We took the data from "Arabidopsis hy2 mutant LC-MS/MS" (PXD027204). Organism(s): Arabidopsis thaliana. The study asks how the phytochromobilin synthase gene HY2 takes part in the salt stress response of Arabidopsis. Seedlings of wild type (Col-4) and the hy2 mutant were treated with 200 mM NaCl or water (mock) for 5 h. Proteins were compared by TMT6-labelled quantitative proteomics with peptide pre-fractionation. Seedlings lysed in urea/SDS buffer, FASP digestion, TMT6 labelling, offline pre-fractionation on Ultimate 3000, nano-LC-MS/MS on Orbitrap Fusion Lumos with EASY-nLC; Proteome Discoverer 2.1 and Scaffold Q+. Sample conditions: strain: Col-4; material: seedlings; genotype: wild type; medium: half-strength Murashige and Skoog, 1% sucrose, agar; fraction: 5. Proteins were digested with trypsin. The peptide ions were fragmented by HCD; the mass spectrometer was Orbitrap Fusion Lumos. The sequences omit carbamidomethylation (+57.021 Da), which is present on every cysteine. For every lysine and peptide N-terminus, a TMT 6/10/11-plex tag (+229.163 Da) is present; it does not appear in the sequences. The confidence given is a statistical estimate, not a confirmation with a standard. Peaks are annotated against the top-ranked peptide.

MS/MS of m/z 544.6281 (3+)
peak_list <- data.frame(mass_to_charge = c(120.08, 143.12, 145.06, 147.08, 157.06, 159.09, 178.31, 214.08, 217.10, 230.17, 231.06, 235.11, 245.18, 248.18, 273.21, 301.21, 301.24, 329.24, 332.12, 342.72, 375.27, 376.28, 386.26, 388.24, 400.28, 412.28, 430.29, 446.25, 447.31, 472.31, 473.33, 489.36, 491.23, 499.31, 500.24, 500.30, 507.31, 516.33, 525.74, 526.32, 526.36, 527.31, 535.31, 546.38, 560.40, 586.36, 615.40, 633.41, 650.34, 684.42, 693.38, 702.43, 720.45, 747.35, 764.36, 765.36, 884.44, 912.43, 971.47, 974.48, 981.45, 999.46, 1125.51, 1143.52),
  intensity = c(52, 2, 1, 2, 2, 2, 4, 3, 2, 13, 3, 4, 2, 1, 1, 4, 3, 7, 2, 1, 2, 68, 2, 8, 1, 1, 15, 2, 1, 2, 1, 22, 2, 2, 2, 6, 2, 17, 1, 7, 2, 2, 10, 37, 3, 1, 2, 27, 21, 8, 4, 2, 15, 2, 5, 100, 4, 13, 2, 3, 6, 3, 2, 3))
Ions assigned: 376.28: y(1); 489.36: y(2); 245.18: y(2) 2+; 546.38: y(3); 633.41: y(4); 720.45: y(5); 301.21: b(1); 388.24: b(2); 535.31: b(3); 650.34: b(4); 765.36: b(5); 912.43: b(6); 999.46: b(7); 1143.52: b(9); 615.40: y(4)-H2O; 702.43: y(5)-H2O; 747.35: b(5)-H2O; 981.45: b(7)-H2O; 1125.51: b(9)-H2O; 273.21: a(1); 507.31: a(3); 884.44: a(6); 971.47: a(7); 145.06: int. SG; 217.10: int. SF-H2O; 231.06: int. DD; 235.11: int. SF; 120.08: immonium F; 230.17: cleaved tag
Best candidate: ASFDDFSSGLK (99%)
PTMs: only the fixed ones
Error: +1.0 ppm
Share of listed intensity explained: 78%
Bonds covered: 10 of 10